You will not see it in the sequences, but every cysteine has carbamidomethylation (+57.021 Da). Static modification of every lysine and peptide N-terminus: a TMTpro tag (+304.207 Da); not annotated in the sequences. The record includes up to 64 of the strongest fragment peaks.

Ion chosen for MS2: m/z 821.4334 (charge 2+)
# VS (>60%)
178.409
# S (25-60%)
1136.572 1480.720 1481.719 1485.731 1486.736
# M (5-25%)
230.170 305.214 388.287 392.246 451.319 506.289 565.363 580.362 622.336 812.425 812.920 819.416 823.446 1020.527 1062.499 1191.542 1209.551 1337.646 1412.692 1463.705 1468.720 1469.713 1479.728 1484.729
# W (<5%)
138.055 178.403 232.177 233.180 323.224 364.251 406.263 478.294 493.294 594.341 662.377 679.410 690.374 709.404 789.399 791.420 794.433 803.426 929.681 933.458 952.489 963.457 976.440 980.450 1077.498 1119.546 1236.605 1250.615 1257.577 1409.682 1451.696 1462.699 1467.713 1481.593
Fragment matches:
| m/z | ion |
|---|---|
| 451.319 | y1 +K |
| 580.362 | y2 +E |
| 709.404 | y3 +E |
| 823.446 | y4 +N |
| 952.489 | y5 +E |
| 1136.572 | y7 +PS |
| 1250.615 | y8 +N |
| 392.246 | b1 +S |
| 506.289 | b2 +N |
| 690.374 | b4 +PS |
| 819.416 | b5 +E |
| 933.458 | b6 +N |
| 1062.499 | b7 +E |
| 1191.542 | b8 +E |
| 1119.546 | y7-NH3 |
| 364.251 | a1 |
| 478.294 | a2 |
| 662.377 | a4 |
| 791.420 | a5 |
| 812.425 | p-H2O^2 |
| 812.920 | p-NH3^2 |
| 305.214 | tag ion |
Match: SNPSENEEK
Estimated confidence: 0.99
Theoretical neutral mass: 1640.8503 Da | Mass error: +1.2 ppm | Explained intensity: 29% | Protein: DnaJ homolog subfamily C member 3 (DNAJC3, Q13217) | Position in protein: 134-142 | Observed mass: 1640.852 Da | Order taken from the database: P3-S4

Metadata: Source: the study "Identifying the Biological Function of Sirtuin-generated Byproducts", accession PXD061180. The sample was sourced from Homo sapiens. Peptides were produced with trypsin as the protease. For these measurements the instrument was Orbitrap Fusion Lumos and fragmentation was done by HCD.